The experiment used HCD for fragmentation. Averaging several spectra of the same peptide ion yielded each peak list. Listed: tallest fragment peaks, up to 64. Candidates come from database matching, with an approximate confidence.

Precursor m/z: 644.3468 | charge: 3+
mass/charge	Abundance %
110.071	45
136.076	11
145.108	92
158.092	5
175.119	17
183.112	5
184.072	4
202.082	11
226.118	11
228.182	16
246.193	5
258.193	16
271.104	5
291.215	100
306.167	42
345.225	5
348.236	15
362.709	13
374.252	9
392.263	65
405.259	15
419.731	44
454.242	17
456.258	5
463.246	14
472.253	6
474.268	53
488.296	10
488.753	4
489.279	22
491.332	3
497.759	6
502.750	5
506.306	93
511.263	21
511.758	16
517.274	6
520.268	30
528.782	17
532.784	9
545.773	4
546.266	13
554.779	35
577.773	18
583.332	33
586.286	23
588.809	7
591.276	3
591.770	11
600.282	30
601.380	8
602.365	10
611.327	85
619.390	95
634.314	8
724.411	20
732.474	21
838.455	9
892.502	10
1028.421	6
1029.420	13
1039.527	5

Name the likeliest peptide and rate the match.
#1 (itraq4)-ISEHLNSNC(cam)IINTK(itraq4)	very strong, 99%

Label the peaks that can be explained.
m/z 110.071: immonium H
m/z 145.108: tag ion
m/z 184.072: NS-H2O internal
m/z 202.082: NS internal
m/z 258.193: b1
m/z 291.215: y1
m/z 306.167: b4^2
m/z 345.225: b2
m/z 362.709: b5^2
m/z 374.252: y2-H2O
m/z 392.263: y2
m/z 419.731: b6^2
m/z 454.242: b7-H2O^2
m/z 456.258: b3-H2O
m/z 463.246: b7^2
m/z 474.268: b3
m/z 488.296: y3-H2O
m/z 489.279: y3-NH3
m/z 506.306: y3
m/z 511.263: b8-H2O^2
m/z 511.758: b8-NH3^2
m/z 520.268: b8^2
m/z 583.332: a4
m/z 591.276: b9-H2O^2
m/z 591.770: b9-NH3^2
m/z 600.282: b9^2
m/z 601.380: y4-H2O
m/z 602.365: y4-NH3
m/z 611.327: b4
m/z 619.390: y4
m/z 724.411: b5
m/z 732.474: y5
m/z 838.455: b6
m/z 892.502: y6
m/z 1039.527: b8

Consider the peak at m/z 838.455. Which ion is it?
The peak at m/z 838.455 is assigned to b6, which represents the first 6 residues (ISEHLN), charge 1+.

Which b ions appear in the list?
b1, b2, b3, b4, b5, b6, b7, b8 and b9.